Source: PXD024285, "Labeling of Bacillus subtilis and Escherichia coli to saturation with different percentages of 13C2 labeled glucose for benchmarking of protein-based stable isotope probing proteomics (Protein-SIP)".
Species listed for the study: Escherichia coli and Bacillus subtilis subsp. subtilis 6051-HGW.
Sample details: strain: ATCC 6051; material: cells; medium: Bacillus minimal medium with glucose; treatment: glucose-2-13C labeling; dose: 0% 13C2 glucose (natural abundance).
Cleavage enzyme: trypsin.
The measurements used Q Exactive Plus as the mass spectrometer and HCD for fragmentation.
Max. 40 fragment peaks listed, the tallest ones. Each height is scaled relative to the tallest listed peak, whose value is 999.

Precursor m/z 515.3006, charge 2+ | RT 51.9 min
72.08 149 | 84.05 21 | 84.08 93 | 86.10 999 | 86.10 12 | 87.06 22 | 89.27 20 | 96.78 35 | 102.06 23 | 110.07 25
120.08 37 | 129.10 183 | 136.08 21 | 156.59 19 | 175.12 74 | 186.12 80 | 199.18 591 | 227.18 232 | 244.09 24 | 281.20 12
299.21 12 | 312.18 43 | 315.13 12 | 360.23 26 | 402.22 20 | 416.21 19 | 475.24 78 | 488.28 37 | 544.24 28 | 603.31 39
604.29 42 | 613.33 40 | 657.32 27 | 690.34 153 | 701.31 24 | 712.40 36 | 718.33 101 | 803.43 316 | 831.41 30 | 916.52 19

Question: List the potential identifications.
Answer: IILSDQNVK
Chance of being right: 99%

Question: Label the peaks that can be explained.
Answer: 72.08 imm(V), 84.05 imm(Q-NH3), 84.08 imm(K-NH3), 86.10 imm(L/I), 87.06 imm(N), 129.10 y1-H2O, 199.18 a2, 227.18 b2, 244.09 internal DQ, 360.23 y3, 402.22 y7^2+, 488.28 y4, 603.31 y5, 690.34 y6, 803.43 y7, 916.52 y8
Looks chimeric with: GKIQDAVLNEYHR (3+), giving 175.12 y1, 186.12 b2, 299.21 b3, 312.18 y2, 475.24 y3, 604.29 y4, 613.33 b6, 712.40 b7, 718.33 y5, 831.41 y6